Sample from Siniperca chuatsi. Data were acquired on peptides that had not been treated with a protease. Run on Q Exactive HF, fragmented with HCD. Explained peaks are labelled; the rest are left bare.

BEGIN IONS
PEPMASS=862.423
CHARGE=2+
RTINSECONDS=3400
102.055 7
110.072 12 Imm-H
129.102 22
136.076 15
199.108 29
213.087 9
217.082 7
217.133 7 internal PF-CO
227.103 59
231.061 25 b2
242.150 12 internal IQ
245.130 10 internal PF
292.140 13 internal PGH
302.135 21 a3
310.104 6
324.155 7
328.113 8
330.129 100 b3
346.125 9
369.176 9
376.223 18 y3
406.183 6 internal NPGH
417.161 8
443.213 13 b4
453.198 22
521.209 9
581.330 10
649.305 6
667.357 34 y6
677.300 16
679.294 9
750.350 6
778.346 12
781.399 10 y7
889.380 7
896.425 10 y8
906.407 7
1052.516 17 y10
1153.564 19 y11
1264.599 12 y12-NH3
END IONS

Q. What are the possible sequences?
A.
1. DDVIQTGVDNPGHPFI 0.99

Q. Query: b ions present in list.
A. b2, b3 and b4.

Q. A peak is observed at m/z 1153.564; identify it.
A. What appears at m/z 1153.564 is y11, namely the last 11 residues (TGVDNPGHPFI), charge 1+.

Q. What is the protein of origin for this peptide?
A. creatine kinase (C7ASM1), residues 54 to 69.